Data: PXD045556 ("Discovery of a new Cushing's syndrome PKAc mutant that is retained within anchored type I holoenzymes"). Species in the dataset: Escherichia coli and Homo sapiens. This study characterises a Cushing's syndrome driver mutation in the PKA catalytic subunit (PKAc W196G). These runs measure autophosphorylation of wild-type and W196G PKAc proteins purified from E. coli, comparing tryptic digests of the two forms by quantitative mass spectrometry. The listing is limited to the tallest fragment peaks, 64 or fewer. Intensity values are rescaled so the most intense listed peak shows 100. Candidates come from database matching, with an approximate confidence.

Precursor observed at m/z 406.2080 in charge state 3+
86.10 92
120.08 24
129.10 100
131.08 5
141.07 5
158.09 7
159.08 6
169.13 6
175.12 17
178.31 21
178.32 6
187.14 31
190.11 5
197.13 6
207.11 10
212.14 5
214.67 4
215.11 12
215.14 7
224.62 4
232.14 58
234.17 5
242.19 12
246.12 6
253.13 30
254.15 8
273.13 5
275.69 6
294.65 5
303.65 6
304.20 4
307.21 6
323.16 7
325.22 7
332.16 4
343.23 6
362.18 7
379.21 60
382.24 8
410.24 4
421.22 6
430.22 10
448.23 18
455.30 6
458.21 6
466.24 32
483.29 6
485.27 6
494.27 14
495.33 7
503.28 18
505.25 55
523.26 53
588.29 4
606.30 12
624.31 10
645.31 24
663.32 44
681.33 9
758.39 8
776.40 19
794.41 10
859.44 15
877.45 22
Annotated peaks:
- 175.12: y1 +R
- 232.14: y2 +G
- 379.21: y3 +F
- 190.11: y3^2
- 242.19: b2 +IK
- 343.23: b3 +T
- 158.09: y1-17
- 215.11: y2-17
- 362.18: y3-17
- 448.23: y4-98
- 224.62: y4-98^2
- 505.25: y5-98
- 253.13: y5-98^2
- 606.30: y6-98
- 303.65: y6-98^2
- 663.32: y7-98
- 332.16: y7-98^2
- 776.40: y8-98
- 877.45: y9-98
- 503.28: y10-98^2
- 325.22: b3-18
- 495.33: b5-18
- 131.08: int GT-28
- 141.07: int GT-18
- 159.08: int GT
- 187.14: int TL-28
- 197.13: int TL-18
- 215.14: int TL
- 86.10: immonium L/I
- 120.08: immonium F
Assignment: IKTLGTGS(+79.97)FGR - 0.65; IKTLGT(+79.97)GSFGR - 0.25
The site of the modification is ambiguous.